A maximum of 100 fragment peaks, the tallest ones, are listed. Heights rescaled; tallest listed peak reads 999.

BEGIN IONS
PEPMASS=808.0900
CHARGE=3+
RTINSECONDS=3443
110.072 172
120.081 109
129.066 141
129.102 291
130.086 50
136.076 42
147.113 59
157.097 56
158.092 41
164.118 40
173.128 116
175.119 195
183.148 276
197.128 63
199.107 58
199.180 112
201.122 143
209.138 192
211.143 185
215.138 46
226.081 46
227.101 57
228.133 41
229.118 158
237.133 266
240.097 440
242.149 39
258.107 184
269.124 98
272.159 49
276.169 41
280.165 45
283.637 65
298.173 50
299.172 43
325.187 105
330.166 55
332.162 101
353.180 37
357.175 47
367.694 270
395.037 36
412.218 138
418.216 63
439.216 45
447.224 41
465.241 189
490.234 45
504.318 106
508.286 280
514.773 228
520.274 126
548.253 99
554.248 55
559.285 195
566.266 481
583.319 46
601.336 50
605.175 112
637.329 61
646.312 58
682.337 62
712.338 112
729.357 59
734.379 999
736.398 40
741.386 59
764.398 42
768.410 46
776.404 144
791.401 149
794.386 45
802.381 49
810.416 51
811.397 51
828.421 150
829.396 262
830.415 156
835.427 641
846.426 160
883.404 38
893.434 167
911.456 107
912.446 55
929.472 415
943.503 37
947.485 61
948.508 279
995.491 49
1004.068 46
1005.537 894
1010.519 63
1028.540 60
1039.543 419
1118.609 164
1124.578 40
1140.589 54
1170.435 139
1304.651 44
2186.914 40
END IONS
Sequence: SPLNFSTVTVEQLGITPESFVR as its M+1 isotope
Confidence: fairly confident
Elemental formula: C109H173N27O35
Protein: Cell division cycle-associated protein 2 (CDCA2, Q69YH5)
Position in protein: 53-74
Protein's organism: Homo sapiens
Observed mass: 2421.248 Da (M+1 peak)
Identified fragments:
- 120.081: imm F
- 157.097: a2
- 158.092: y1-NH3
- 173.128: internal TV-CO
- 175.119: y1
- 183.148: internal PL-CO
- 197.128: internal IT-H2O
- 199.107: internal TP
- 201.122: internal TV
- 211.143: internal PL
- 215.138: internal IT
- 227.101: internal PE
- 228.133: internal LN
- 229.118: internal VE
- 240.097: internal EQ-H2O
- 242.149: internal QL
- 258.107: internal EQ
- 272.159: internal GIT
- 280.165: b3-H2O
- 298.173: b3
- 299.172: internal QLG
- 325.187: internal PLN
- 330.166: internal TVE
- 357.175: internal VEQ
- 367.694: y6^2
- 412.218: b4
- 418.216: y7^2
- 508.286: y4
- 559.285: b5
- 637.329: y5
- 646.312: b6
- 729.357: b7-H2O
- 734.379: y6
- 828.421: b8-H2O
- 829.396: b8-NH3
- 835.427: y7
- 846.426: b8
- 929.472: b9-H2O
- 947.485: b9
- 948.508: y8
- 1005.537: y9
- 1028.540: b10-H2O
- 1118.609: y10

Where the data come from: The sample was sourced from Homo sapiens. Protease for the digest: trypsin. The method of fragmentation was HCD.